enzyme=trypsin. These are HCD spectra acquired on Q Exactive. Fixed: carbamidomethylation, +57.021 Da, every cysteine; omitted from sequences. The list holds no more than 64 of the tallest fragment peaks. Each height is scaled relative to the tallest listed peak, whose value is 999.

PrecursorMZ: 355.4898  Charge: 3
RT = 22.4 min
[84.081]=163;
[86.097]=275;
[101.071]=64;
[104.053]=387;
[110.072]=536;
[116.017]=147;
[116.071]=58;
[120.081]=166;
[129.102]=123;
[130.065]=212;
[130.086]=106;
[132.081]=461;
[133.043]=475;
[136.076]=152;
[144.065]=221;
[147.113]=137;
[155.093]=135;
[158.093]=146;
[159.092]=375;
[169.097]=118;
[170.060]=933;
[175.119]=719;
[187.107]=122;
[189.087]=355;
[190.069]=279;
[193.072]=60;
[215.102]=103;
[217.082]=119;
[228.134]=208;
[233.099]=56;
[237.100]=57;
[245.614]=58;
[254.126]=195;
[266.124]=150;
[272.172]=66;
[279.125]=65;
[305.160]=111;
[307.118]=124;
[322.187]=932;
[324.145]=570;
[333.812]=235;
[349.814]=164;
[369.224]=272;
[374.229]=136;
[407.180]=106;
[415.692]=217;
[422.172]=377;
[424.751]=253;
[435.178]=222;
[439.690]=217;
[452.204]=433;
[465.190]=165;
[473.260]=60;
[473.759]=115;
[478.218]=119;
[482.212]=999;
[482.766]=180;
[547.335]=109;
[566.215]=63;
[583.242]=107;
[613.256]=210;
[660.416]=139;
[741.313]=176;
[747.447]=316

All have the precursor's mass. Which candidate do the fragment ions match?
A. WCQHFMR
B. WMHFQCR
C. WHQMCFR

Result: C, WHQMCFR. For the b and y ions, the match counts are 2 for A, 2 for B and 9 for C.

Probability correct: 99%
Peak labels: 175.12 (y1), 322.19 (y2), 482.21 (y3), 613.26 (y4), 741.31 (y5), 439.69 (y6^2), 324.15 (b2), 452.20 (b3), 583.24 (b4), 158.09 (y1-NH3), 305.16 (y2-NH3), 465.19 (y3-NH3), 233.10 (y3-NH3^2), 435.18 (b3-NH3), 566.22 (b4-NH3), 349.81 (precursor-NH3^3), 266.12 (internal HQ), 101.07 (immonium Q), 104.05 (immonium M), 110.07 (immonium H), 120.08 (immonium F), 133.04 (immonium C(cam)), 159.09 (immonium W)